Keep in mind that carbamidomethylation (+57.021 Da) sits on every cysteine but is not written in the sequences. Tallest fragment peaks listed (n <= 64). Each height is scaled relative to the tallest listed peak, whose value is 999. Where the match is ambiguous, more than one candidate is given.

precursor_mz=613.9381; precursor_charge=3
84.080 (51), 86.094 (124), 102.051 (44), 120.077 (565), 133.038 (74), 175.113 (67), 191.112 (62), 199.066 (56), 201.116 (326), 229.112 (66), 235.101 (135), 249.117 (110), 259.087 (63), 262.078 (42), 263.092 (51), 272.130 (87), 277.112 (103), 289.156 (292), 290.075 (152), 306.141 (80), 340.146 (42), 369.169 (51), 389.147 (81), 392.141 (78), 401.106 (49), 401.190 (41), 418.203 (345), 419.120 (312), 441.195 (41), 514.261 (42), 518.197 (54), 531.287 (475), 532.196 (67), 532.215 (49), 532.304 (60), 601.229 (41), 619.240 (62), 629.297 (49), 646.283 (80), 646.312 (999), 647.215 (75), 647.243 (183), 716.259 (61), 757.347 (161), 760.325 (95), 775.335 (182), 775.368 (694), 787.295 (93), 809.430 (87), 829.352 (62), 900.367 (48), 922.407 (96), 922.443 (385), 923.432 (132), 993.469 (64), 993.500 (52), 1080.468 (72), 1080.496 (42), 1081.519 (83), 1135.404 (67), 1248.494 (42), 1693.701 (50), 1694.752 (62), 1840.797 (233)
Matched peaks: [(289.16, "y2"), (418.20, "y3"), (531.29, "y4"), (646.31, "y5"), (775.37, "y6"), (922.44, "y7"), (993.47, "y8"), (1080.50, "y9"), (389.15, "b3"), (518.20, "b4"), (647.24, "b5"), (760.33, "b6"), (272.13, "y2-NH3"), (514.26, "y4-NH3"), (629.30, "y5-NH3"), (757.35, "y6-H2O"), (829.35, "b7-H2O"), (900.37, "b8-H2O"), (619.24, "a5"), (86.09, "imm. L/I")]
Suggested sequence: DLCEEISAFEDLENR
How sure: near certain, 99%
Could also be: none in contention
Mods: only the fixed ones | Elemental formula: C76H118N20O31S | Calculated mass: 1838.7993 Da | Mass error: -3.7 ppm | Explained intensity: 50% | Cleavages seen: 11 of 14 | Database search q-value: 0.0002 | Taxon: Helicobacter pylori | Measured neutral mass: 1838.792 Da | Stretches of unproven order: D1-C3, N14-R15

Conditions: Conditions of this sample: organism: Helicobacter pylori. The sample was digested using trypsin.